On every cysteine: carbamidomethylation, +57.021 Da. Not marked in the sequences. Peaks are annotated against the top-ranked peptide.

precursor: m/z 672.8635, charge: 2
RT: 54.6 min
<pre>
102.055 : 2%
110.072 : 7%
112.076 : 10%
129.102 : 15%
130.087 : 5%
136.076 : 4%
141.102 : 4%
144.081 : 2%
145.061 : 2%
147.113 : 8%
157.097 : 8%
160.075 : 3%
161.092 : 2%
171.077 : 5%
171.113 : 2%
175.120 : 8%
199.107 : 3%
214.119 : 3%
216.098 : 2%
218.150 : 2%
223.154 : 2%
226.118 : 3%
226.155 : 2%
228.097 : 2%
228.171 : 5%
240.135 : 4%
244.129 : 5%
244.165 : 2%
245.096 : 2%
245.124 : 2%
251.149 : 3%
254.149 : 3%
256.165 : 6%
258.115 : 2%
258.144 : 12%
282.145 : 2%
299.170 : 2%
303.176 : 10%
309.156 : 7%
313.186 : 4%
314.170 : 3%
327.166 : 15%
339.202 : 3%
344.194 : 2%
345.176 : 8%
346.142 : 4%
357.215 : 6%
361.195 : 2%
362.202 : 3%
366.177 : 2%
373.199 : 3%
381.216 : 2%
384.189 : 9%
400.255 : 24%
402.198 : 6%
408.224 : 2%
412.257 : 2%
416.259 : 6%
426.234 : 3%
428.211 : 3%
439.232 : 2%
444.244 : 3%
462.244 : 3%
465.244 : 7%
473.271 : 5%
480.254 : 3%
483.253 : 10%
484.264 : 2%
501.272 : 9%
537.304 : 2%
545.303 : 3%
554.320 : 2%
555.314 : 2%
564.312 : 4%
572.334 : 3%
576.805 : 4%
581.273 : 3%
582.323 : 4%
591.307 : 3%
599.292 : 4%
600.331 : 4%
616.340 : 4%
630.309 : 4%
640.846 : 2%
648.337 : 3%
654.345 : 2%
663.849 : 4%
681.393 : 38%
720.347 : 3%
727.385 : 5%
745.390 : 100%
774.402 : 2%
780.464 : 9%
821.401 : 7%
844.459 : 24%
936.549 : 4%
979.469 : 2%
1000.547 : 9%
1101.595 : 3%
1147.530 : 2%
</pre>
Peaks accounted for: [(147.113, "y1+ +K"), (400.255, "y4+ +PGV"), (648.337, "y6+ +M(+15.99)T"), (745.390, "y7+ +P"), (373.199, "y7++"), (844.459, "y8+ +V"), (1000.547, "y9+ +K(+27.99)"), (1101.595, "y10+ +T"), (157.097, "b2+ +VG"), (244.129, "b3+ +S"), (345.176, "b4+ +T"), (501.272, "b5+ +K(+27.99)"), (600.331, "b6+ +V"), (130.087, "y1-NH3+"), (228.171, "y2-H2O+"), (681.393, "y7-CH4SO+"), (727.385, "y7-H2O+"), (780.464, "y8-CH4SO+"), (936.549, "y9-CH4SO+"), (226.118, "b3-H2O+"), (327.166, "b4-H2O+"), (483.253, "b5-H2O+"), (582.323, "b6-H2O+"), (129.102, "a2+"), (473.271, "a5+"), (145.061, "int(GS)"), (171.113, "int(TP-CO)"), (199.107, "int(TP)"), (240.135, "int(TK(+27.99)-H2O)"), (245.096, "int(PM(+15.99))"), (254.149, "int(PGV)"), (256.165, "int(K(+27.99)V)"), (258.144, "int(TK(+27.99))"), (339.202, "int(TK(+27.99)V-H2O)"), (346.142, "int(PM(+15.99)T)"), (357.215, "int(TK(+27.99)V)"), (402.198, "int(GSTK(+27.99))"), (444.244, "int(STK(+27.99)V)")]
Match: VGSTK(+27.99)VPM(+15.99)TPGVK (0.90)
Modified residues: formylation on K5 and oxidation on M8 | Calculated mass: 1343.7119 Da | Precursor error: +0.4 ppm | Matched intensity: 65% | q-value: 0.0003 | Taxon: Mus musculus | Neutral mass: 1343.712 Da | Residues whose order the peaks leave open: V1-G2, M8-T9, P10-V12

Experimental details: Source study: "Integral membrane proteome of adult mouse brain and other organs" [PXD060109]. Sample species: Mus musculus. Sample conditions: genotype: wild type; material: heart; extract: integral membrane fraction (carbonate-extracted); time: adult. Peptides were produced with trypsin as the protease.